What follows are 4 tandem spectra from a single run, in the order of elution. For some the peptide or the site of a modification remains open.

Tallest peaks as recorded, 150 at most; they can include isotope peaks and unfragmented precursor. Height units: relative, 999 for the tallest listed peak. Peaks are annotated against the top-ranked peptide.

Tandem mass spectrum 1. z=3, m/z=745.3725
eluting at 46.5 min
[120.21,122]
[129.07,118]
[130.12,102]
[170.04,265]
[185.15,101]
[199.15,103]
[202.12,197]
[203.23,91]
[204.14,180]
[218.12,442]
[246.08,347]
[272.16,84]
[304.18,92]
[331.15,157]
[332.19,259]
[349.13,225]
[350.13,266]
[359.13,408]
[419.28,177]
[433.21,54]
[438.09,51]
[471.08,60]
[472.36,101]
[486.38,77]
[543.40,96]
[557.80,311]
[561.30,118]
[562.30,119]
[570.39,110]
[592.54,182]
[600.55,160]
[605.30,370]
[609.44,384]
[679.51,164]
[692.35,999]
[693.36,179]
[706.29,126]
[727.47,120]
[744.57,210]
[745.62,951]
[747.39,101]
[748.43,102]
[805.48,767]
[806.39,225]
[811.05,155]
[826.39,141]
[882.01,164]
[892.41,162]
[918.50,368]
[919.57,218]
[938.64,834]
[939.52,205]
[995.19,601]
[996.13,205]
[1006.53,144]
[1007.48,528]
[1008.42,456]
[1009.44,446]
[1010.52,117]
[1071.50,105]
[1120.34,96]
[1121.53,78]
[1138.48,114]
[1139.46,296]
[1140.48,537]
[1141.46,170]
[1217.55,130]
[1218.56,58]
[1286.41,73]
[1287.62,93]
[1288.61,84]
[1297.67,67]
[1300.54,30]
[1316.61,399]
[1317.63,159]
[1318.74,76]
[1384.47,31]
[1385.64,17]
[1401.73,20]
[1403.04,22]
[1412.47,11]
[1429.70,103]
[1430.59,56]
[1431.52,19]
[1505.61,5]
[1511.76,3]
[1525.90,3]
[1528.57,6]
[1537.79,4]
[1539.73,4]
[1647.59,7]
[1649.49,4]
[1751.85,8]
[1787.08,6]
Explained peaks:
* 204.14 = y2
* 332.19 = y4
* 419.28 = y5
* 605.30 = y7
* 692.35 = y8
* 805.48 = y9
* 918.50 = y10
* 882.01 = y17^2+
* 938.64 = y18^2+
* 995.19 = y19^2+
* 246.08 = b2
* 359.13 = b3
* 472.36 = b4
* 557.80 = b9^2+
* 1217.55 = b10
* 609.44 = b10^2+
* 1316.61 = b11
* 1429.70 = b12
* 129.07 = y1-18
* 706.29 = b12-18^2+
* 218.12 = a2
* 331.15 = a3
* 1007.48 = b19-18^2+ or b19-17^2+
* 693.36 = y8 M+1
* 806.39 = y9 M+1
* 919.57 = y10 M+1
* 1218.56 = b10 M+1
* 1317.63 = b11 M+1
* 1430.59 = b12 M+1
Proposed sequence: NMIIDRENQCVIISGESGAGK (probable)
Source protein: Unconventional myosin-Ie (Myo1e, E9Q634)

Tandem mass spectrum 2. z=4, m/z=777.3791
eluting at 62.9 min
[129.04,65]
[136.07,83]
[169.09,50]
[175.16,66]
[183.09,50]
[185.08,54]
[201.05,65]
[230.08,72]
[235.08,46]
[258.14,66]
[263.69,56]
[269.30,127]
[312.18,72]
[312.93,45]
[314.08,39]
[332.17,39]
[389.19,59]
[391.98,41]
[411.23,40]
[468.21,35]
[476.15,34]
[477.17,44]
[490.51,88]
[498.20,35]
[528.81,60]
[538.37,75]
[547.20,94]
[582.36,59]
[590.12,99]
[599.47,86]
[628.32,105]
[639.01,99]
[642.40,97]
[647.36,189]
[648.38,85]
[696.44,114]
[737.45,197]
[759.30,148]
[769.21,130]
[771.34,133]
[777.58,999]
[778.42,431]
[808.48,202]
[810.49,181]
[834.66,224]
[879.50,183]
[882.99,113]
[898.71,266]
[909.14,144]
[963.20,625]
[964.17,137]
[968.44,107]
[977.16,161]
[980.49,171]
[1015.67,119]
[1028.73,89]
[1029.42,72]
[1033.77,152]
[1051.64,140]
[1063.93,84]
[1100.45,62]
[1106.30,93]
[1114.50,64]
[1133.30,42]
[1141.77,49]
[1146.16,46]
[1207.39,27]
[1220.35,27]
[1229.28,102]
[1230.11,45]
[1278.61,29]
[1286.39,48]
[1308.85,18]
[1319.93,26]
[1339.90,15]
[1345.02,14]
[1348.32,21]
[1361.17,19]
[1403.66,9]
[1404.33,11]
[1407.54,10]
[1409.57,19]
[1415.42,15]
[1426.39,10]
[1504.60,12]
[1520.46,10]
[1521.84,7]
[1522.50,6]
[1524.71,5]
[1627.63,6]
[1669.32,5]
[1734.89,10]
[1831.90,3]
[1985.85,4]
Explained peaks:
* 389.19 = y3
* 737.45 = y7
* 808.48 = y8
* 879.50 = y9
* 980.49 = y10
* 1051.64 = y11
* 582.36 = b10^2+
* 639.01 = b11^2+
* 696.44 = b12^2+
* 834.66 = b14^2+
* 898.71 = b15^2+
* 599.47 = b15^3+
* 963.20 = b16^2+
* 642.40 = b16^3+
* 1028.73 = b17^2+
* 1063.93 = b18^2+
* 1114.50 = b19^2+
* 1229.28 = b22^2+
* 258.14 = y2-18
* 468.21 = b4-18
* 1220.35 = b22-18^2+
* 136.07 = imm Y
Proposed sequence: DIKEKLCYVALDFEQEMATAASSSSLEK (probable)

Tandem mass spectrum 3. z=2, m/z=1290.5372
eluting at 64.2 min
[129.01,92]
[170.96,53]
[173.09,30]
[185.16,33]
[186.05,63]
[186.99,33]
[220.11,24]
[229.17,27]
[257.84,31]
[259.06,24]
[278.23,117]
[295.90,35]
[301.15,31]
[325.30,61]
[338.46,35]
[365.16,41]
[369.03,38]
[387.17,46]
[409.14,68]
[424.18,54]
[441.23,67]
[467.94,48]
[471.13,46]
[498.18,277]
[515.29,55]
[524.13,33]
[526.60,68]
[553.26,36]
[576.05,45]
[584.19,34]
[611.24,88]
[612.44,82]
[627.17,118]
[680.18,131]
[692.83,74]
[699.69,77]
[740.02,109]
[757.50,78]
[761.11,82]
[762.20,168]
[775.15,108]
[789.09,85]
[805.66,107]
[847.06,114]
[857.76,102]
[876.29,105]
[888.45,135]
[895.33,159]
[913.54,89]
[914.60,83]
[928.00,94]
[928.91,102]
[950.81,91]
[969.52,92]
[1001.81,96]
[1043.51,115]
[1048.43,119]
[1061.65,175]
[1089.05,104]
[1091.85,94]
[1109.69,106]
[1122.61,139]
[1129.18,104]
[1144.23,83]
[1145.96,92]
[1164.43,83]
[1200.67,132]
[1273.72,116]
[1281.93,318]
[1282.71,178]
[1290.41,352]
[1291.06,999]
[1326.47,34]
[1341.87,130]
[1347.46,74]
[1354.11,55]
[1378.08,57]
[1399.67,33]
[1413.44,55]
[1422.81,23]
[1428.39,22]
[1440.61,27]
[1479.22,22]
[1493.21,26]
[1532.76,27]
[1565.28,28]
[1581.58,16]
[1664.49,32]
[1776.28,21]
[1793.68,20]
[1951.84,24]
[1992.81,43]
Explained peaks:
* 278.23 = y2
* 441.23 = y3
* 498.18 = y4
* 627.17 = y5
* 888.45 = y7
* 1347.46 = y11
* 740.02 = y12^2+
* 1793.68 = y14
* 1951.84 = y16
* 387.17 = b3
* 515.29 = b4
* 847.06 = b14^2+
* 129.01 = y1-18
* 424.18 = y3-17
* 1145.96 = y19-18^2+
* 369.03 = b3-18
* 611.24 = b5-18
* 1281.93 = parent-18^2+
Proposed sequence: [Acetyl]-TKDQNGTWEMESNENFEGYMK (probable); TK[Acetyl]DQNGTWEMESNENFEGYMK (unlikely)
Calculated monoisotopic mass: 2579.0581 Da; Precursor mass error: +0.7 ppm; Intensity explained: 22%; Source protein: Retinol-binding protein 2 (Rbp2, Q08652)

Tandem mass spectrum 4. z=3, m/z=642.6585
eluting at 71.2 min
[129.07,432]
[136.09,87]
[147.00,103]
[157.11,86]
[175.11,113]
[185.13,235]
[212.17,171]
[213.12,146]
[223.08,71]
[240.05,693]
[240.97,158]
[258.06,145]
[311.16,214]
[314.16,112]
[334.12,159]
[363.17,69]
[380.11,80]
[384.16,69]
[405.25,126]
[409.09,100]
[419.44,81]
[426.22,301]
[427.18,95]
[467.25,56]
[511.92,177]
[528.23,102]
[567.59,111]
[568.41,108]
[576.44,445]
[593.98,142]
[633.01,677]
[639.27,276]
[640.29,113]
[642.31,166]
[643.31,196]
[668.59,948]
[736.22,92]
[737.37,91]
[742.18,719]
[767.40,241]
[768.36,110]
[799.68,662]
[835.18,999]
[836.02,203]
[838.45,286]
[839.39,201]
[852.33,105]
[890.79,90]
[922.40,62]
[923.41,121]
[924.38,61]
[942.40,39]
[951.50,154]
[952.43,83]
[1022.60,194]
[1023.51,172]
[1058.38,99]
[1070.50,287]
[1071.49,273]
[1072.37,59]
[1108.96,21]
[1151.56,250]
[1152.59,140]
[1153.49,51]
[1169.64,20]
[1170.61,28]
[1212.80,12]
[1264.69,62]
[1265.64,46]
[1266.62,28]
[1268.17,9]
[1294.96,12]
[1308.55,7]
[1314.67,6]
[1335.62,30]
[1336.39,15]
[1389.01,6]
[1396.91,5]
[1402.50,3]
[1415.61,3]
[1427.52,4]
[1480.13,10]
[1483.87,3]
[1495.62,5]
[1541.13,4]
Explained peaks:
* 175.11 = y1
* 467.25 = y3
* 639.27 = y5
* 767.40 = y6
* 384.16 = y6^2+
* 838.45 = y7
* 951.50 = y8
* 1022.60 = y9
* 511.92 = y9^2+
* 1151.56 = y10
* 576.44 = y10^2+
* 1264.69 = y11
* 633.01 = y11^2+
* 1335.62 = y12
* 668.59 = y12^2+
* 742.18 = y13^2+
* 799.68 = y14^2+
* 835.18 = y15^2+
* 258.06 = b2
* 157.11 = y1-18
* 240.05 = b2-18
* 311.16 = b3-18
* 426.22 = b4-18
* 1070.50 = b10-18
* 136.09 = imm Y
* 640.29 = y5 M+1
* 768.36 = y6 M+1
* 952.43 = y8 M+1
* 1152.59 = y10 M+1
* 1265.64 = y11 M+1
Proposed sequence: EQADFAIEALAKATYER (likely); EQADFALEALAKATYER (unlikely)

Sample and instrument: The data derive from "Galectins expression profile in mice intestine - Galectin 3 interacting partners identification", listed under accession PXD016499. Sample: Mus musculus. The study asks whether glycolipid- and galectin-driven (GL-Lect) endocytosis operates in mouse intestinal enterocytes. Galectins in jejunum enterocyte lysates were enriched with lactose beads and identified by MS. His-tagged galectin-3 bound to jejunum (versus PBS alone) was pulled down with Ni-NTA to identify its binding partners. Conditions of this sample: strain: C57BL/6; material: jejunum enterocytes. The digestion used trypsin. Note that fragmentation was by HCD. Fragment masses are of low resolution, good to about 0.5 m/z.